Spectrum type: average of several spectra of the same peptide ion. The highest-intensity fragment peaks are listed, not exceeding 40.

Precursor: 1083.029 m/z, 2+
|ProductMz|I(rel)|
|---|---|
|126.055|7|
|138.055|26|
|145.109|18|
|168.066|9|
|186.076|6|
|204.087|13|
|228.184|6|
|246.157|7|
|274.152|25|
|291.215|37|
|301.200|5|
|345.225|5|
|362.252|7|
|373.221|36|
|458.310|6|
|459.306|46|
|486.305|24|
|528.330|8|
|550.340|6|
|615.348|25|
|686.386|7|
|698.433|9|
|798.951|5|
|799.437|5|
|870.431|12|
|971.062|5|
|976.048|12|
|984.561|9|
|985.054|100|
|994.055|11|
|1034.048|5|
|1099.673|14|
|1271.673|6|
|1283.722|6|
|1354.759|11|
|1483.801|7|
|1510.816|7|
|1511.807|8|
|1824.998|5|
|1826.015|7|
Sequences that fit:
1. (itraq4)-EVIEAS(ph)DK(itraq4)EGLS(ph)PAK(itraq4), 0.99
Molecular formula: C79[13C]9H151N20[15N]3O35P2
Explained intensity: 53%
Species: Mus musculus
Peak assignments:
y1+: 291.215
y2+: 362.252
y3+: 459.306
b1+: 274.152
b2+: 373.221
b3+: 486.305
b4+: 615.348
b5+: 686.386
y4-H3PO4+: 528.330
y6-H3PO4+: 698.433
y8-H3PO4+: 1099.673
y8-H3PO4++: 550.340
b7-H3PO4+: 870.431
b9-H3PO4+: 1271.673
a1+: 246.157
a2+: 345.225
a3+: 458.310
prec-H3PO4++: 1034.048
tag ion: 145.109

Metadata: This one is from Mus musculus. The fragmentation method was HCD.